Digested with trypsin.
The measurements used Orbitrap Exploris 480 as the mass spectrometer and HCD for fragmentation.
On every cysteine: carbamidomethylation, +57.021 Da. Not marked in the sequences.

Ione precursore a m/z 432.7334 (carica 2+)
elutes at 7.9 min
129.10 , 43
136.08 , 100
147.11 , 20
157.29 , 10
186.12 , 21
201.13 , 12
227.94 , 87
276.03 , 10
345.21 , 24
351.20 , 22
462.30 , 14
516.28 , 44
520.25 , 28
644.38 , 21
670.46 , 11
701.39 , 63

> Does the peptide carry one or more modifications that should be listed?
No modification to report.

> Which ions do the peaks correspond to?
{"imm Y": 136.08, "y7": 701.39, "y5": 516.28, "y1-H2O": 129.10, "b5": 520.25, "y3": 345.21, "y7^2+": 351.20, "y6": 644.38, "internal GK": 186.12, "y1": 147.11}

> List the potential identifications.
{"YGKGNPTK": "secure, 99%"}

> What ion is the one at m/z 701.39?
The peak at m/z 701.39 belongs to y7, i.e. the last 7 residues (GKGNPTK), charge 1+.

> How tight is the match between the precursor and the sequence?
theoretical_mz=432.7323; error=+2.5 ppm.

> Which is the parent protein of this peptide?
Carbamoyl-phosphate synthase [ammonia], mitochondrial (CPS1, A0A0P6J923, Heterocephalus glaber), residues 213 to 220; number of other genes with the same peptide: 1.

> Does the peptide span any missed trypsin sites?
1: after K3.